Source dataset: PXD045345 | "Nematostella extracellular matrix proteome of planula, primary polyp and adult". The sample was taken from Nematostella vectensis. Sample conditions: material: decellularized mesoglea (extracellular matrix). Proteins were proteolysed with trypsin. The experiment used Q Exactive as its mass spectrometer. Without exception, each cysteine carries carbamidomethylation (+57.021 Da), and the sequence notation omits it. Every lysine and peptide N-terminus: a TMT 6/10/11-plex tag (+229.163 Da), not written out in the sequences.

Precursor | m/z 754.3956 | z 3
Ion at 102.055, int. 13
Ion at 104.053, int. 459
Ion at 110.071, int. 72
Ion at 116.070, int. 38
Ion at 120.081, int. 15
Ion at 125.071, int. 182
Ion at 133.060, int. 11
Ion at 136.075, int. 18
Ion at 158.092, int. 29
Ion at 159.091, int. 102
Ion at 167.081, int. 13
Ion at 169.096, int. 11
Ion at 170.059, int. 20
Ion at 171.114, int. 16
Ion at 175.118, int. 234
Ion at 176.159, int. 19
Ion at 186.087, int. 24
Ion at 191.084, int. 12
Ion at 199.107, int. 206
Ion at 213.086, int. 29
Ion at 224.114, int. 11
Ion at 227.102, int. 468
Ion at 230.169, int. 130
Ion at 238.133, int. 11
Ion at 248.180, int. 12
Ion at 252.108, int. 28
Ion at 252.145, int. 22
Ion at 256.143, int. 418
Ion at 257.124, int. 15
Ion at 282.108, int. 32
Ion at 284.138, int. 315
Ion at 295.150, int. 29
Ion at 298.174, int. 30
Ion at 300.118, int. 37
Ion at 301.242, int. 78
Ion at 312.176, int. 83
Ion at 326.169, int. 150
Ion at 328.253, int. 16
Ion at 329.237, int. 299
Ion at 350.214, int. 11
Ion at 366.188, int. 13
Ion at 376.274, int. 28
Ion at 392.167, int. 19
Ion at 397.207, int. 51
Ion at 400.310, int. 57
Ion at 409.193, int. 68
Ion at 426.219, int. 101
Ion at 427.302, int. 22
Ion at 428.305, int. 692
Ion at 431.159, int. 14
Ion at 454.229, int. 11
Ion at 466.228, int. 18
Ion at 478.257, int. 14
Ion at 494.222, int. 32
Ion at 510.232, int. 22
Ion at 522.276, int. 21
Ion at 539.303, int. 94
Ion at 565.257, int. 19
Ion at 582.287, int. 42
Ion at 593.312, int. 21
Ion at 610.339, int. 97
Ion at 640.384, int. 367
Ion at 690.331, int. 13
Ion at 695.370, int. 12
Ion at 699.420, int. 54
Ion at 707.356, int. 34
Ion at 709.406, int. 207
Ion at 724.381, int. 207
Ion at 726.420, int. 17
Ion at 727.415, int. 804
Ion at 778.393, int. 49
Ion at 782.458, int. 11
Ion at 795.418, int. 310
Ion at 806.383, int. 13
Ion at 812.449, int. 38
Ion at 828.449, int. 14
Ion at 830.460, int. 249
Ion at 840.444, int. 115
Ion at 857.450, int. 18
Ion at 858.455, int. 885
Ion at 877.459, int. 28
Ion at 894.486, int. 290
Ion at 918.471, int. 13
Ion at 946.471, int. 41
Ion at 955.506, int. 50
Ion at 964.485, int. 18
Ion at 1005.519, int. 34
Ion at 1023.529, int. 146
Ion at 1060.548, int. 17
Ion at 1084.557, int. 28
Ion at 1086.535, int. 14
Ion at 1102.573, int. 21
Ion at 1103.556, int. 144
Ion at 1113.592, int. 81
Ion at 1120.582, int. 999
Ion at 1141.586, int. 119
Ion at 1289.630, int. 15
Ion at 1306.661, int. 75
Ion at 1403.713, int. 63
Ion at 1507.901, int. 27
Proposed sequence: VVPDSMPWPEVANAINHR, secure, 99%
Formula: C98[13C]4H158N27[15N]O28S; Calculated monoisotopic mass: 2260.1626 Da; Precursor mass error: +1.1 ppm; Share of listed intensity explained: 91%; Backbone bonds with an ion: 16 of 17; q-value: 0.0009; From protein: Signal transducer and activator of transcription (NEMVEDRAFT_v1g241935, A7S084); Measured neutral mass: 2260.165 Da; Specificity: one end was not made by the enzyme
Marked peaks: 102.06 is Imm-E | 104.05 is Imm-M | 110.07 is Imm-H | 158.09 is y1-NH3 | 159.09 is Imm-W | 175.12 is y1 | 186.09 is internal-AN | 199.11 is internal-PE-CO | 213.09 is internal-PD | 224.11 is internal-NH-CO | 227.10 is internal-PE | 230.17 is whole tag | 252.11 is internal-NH | 256.14 is internal-PW-CO | 257.12 is internal-ANA | 282.11 is internal-PDS-H2O | 284.14 is internal-PW | 295.15 is y2-NH3 | 300.12 is internal-PDS | 301.24 is a1 | 312.18 is y2 | 326.17 is internal-PEV | 329.24 is b1 | 397.21 is internal-PEVA | 400.31 is a2 | 409.19 is y3-NH3 | 426.22 is y3 | 428.31 is b2 | 431.16 is internal-PDSM | 510.23 is internal-PWPE | 522.28 is y4-NH3 | 539.30 is y4 | 582.29 is internal-PEVANA | 593.31 is y5-NH3 | 610.34 is y5 | 640.38 is b4 | 699.42 is a5 | 707.36 is y6-NH3 | 709.41 is b5-H2O | 724.38 is y6 | 727.42 is b5 | 778.39 is y7-NH3 | 795.42 is y7 | 830.46 is a6 | 840.44 is b6-H2O | 858.46 is b6 | 877.46 is y8-NH3 | 894.49 is y8 | 955.51 is b7 | 1005.52 is y9-H2O | 1023.53 is y9 | 1102.57 is y10-H2O | 1103.56 is y10-NH3 | 1113.59 is a8 | 1120.58 is y10 | 1141.59 is b8 | 1289.63 is y11-NH3 | 1306.66 is y11 | 1403.71 is y12